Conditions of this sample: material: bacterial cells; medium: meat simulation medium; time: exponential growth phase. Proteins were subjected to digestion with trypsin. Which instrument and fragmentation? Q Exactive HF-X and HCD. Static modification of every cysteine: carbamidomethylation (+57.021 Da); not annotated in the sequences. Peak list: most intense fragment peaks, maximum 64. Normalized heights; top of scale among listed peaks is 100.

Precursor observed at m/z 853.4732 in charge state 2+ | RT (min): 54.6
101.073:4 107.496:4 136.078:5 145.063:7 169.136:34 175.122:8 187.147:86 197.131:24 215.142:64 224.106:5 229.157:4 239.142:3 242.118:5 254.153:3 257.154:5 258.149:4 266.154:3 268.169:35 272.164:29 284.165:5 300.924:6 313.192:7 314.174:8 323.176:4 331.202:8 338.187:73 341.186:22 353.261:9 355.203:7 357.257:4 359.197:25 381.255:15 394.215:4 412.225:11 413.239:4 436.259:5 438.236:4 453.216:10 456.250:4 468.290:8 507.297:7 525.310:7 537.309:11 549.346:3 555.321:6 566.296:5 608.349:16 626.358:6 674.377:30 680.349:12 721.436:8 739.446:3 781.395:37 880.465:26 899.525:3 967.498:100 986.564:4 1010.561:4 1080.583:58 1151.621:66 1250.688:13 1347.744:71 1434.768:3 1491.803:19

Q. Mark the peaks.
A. y1 +R = 175.122; y2 +Y = 338.187; y3 +D = 453.216; y4 +L = 566.296; y5 +N = 680.349; y6 +T = 781.395; y7 +V = 880.465; y8 +S = 967.498; y9 +L = 1080.583; y10 +A = 1151.621; y11 +V = 1250.688; y12 +P = 1347.744; y12++ = 674.377; y13 +S = 1434.768; y14 +G = 1491.803; b2 +TL = 215.142; b3 +G = 272.164; b4 +S = 359.197; b5 +P = 456.250; b6 +V = 555.321; b7 +A = 626.358; b8 +L = 739.446; b2-H2O = 197.131; b3-H2O = 254.153; b4-H2O = 341.186; b5-H2O = 438.236; b6-H2O = 537.309; b7-H2O = 608.349; b8-H2O = 721.436; a2 = 187.147; a4 = 331.202; internal GS = 145.063; internal GSP-H2O = 224.106; internal GSP = 242.118; internal LGS = 258.149; internal SPV-H2O = 266.154; internal PVA = 268.169; internal SPV = 284.165; internal LGSP = 355.203; internal PVAL = 381.255; internal PVALS = 468.290; imm(Y) = 136.078

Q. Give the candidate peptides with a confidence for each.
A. TLGSPVALSVTNLDYR - 99%

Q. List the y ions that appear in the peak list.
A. y1, y2, y3, y4, y5, y6, y7, y8, y9, y10, y11, y12, y13 and y14.